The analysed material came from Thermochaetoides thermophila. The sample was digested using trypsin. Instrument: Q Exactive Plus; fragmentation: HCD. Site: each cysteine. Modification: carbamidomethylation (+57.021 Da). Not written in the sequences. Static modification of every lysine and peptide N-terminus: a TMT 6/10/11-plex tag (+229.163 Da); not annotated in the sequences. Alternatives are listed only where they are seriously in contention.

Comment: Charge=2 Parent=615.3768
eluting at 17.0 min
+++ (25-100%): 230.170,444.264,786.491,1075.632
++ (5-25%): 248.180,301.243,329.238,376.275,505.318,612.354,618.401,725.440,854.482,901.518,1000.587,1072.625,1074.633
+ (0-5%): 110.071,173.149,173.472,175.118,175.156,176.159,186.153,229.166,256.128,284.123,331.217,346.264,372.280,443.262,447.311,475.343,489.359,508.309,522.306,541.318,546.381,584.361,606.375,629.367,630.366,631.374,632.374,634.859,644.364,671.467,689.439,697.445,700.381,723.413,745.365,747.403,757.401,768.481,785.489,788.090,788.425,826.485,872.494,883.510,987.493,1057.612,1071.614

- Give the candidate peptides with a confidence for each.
  VDPALEK - 0.99

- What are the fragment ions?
  376.28 y1 | 505.32 y2 | 618.40 y3 | 689.44 y4 | 786.49 y5 | 901.52 y6 | 329.24 b1 | 444.26 b2 | 541.32 b3 | 612.35 b4 | 725.44 b5 | 854.48 b6 | 768.48 y5-H2O | 883.51 y6-H2O | 301.24 a1 | 584.36 a4 | 697.45 a5 | 826.49 a6 | 606.38 parent-H2O++ | 284.12 internal DPA | 230.17 tag ion

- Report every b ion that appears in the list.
  b1, b2, b3, b4, b5 and b6.

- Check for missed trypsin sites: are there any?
  None.

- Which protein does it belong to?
  40S ribosomal protein S8 (CTHT_0005360, G0RY45, Chaetomium thermophilum), residues 156 to 162.

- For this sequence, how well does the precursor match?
  The calculated m/z is 615.3789, so the error is -3.4 ppm.